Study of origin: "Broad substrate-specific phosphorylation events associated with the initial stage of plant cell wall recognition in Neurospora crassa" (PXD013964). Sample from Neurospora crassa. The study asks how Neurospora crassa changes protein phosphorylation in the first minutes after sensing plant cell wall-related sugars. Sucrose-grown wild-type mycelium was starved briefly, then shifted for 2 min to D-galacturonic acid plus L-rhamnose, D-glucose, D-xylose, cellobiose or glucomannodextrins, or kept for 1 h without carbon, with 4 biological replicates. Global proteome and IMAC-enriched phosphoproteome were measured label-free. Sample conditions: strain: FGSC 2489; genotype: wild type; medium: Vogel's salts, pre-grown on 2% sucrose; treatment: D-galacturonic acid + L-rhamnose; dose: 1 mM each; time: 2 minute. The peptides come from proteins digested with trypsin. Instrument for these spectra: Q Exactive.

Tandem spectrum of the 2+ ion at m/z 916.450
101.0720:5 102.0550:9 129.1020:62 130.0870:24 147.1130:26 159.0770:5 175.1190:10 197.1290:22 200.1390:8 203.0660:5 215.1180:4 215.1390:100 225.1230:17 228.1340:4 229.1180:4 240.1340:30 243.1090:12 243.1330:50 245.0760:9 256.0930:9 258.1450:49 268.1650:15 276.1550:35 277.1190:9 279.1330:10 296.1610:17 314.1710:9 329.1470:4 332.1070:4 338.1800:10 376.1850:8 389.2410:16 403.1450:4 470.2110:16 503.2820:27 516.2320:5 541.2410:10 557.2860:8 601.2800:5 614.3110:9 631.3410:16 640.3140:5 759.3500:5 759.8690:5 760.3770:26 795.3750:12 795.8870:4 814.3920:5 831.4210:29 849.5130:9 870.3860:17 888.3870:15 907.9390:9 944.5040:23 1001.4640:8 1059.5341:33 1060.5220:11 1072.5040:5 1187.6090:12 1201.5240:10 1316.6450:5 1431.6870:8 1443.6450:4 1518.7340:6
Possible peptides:
- ELASDEKDLAEQNIEK [0.99]
Mods: none
Formula: C76H126N20O32
Calculated mass: 1830.8847 Da
From protein: Bifunctional purine biosynthesis protein (ad-5, Q7SDI1)
Position in protein: 81-96
Protein's organism: Neurospora crassa
Neutral mass: 1830.885 Da
Matched peaks:
imm Q	101.07
a1	102.06
y1-18	129.10
y1-17	130.09
y1	147.11
internal AS	159.08
internal NI-28	200.14
internal SD	203.07
a2	215.14
b2-18	225.12
internal NI	228.13
internal DL	229.12
internal QN	243.11
b2	243.13
internal DE	245.08
y2-18	258.15
y2	276.16
b3-18	296.16
b3	314.17
internal AEQ	329.15
internal SDE	332.11
y3	389.24
internal ASDE	403.15
y4	503.28
b5	516.23
b11^2+	601.28
y5-17	614.31
y5	631.34
y13^2+	759.87
y6	760.38
y14^2+	795.38
y7-17	814.39
y7	831.42
b8-18	870.39
b8	888.39
precursor-17^2+	907.94
y8	944.50
b9	1001.46
y9	1059.53
b10	1072.50
y10	1187.61
y11	1316.65
y12	1431.69
b13	1443.65
y13	1518.73